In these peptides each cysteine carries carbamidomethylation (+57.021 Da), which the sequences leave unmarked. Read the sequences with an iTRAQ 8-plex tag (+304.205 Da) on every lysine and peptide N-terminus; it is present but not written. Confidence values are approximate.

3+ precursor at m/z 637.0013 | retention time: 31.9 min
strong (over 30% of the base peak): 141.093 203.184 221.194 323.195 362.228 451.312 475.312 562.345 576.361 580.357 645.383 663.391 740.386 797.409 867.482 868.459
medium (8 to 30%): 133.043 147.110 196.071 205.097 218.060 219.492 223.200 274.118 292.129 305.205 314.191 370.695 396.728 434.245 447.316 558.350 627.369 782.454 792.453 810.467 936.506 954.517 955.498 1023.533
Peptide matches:
#1 GITSFGSSAGCEK | 99%
Formula: C67[13C]14H133N21[15N]2O27S
Theoretical neutral mass: 1907.9872 Da
Intensity explained: 72%
Bond coverage: 12 of 12
Neutral mass: 1907.982 Da
Termini: one end was not made by the enzyme
Order taken from the database: none
Assignments:
- y1, 451.312
- y4, 797.409
- y2, 580.357
- b4, 663.391
- b2, 475.312
- b4-H2O, 645.383
- b1, 362.228
- b6, 867.482
- b3, 576.361
- y2-H2O, 562.345
- y5, 868.459
- y3, 740.386
- b5, 810.467
- C(cam) immonium, 133.043
- b8-H2O, 1023.533
- a2, 447.316
- y3^2, 370.695
- b3-H2O, 558.350
- b7-H2O, 936.506
- internal GC, 218.060
- b7, 954.517
- internal SFG, 292.129
- b5-H2O, 792.453
- y6, 955.498
- internal FG, 205.097
- internal SFG-H2O, 274.118

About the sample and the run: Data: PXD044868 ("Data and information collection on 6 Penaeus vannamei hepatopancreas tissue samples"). Material from Penaeus vannamei was analysed. Sample details: material: hepatopancreas; treatment: white spot syndrome virus infection; time: 12 h post infection. The digest was prepared with trypsin. The mass spectrometer used for acquisition was Q Exactive HF.